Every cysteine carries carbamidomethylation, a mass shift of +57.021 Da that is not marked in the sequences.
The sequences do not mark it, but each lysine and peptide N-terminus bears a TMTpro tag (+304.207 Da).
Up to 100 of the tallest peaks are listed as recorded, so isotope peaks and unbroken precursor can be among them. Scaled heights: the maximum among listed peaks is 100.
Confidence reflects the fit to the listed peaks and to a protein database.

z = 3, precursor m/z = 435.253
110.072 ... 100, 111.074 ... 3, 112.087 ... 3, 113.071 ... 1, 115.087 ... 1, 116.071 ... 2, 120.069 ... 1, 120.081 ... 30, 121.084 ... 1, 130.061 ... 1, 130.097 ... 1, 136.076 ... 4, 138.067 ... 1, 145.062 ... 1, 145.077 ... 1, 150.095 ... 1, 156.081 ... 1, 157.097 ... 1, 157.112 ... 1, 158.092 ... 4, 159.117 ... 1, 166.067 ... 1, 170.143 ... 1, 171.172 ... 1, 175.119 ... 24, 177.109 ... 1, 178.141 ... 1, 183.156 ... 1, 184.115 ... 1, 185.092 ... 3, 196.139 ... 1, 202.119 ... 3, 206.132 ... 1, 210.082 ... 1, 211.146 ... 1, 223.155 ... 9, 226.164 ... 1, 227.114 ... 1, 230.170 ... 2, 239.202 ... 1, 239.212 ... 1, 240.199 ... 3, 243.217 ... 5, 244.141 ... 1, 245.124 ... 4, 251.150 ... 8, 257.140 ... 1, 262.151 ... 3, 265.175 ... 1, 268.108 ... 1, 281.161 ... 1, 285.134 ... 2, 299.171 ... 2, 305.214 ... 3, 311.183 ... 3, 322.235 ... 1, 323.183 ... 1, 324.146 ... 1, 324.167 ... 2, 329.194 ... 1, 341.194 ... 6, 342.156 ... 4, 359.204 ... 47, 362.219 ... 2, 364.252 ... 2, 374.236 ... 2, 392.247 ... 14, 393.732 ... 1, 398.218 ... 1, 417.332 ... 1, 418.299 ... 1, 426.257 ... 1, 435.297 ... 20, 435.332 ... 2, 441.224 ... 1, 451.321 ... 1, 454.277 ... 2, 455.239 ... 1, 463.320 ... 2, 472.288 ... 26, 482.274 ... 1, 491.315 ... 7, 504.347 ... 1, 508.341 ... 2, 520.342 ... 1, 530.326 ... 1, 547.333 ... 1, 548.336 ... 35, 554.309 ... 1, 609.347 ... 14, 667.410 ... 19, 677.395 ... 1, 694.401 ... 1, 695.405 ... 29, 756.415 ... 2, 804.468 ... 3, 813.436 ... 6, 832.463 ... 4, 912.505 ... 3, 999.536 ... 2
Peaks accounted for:
110.072 → immonium H
111.074 → immonium H 13C
112.087 → immonium R-NH3
120.081 → immonium F
121.084 → immonium F 13C
157.097 → int VG
158.092 → y1-NH3
175.119 → y1
185.092 → int PS
223.155 → int HL-CO
244.141 → y2-H2O
245.124 → y2-NH3
251.150 → int HL
257.140 → int FH-CO
262.151 → y2
285.134 → int FH
305.214 → tag ion
341.194 → y3-H2O
342.156 → int GFH
359.204 → y3
364.252 → a1
392.247 → b1
398.218 → y7-H2O 2+
441.224 → int VGFH
454.277 → y4-H2O
455.239 → int GFHL
463.320 → a2
472.288 → y4
491.315 → b2
520.342 → a3
530.326 → b3-H2O
548.336 → b3
609.347 → y5
667.410 → a4
677.395 → b4-H2O
695.405 → b4
756.415 → y6
804.468 → a5
813.436 → y7
832.463 → b5
912.505 → y8
Proposed sequence: SVGFHLPSR (prob. 99%)
Modifications: only the fixed ones | Formula: C53[13C]7H95N15[15N]2O15 | Theoretical neutral mass: 1302.7369 Da | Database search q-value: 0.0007 | Source protein: Apolipoprotein B-100 (APOB, P04114) | Position in protein: 1325-1333 | Species: Homo sapiens | Order not fixed by the main ion series: none

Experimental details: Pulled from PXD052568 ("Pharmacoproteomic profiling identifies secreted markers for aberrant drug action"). The sample is from Homo sapiens. Cleaved with trypsin.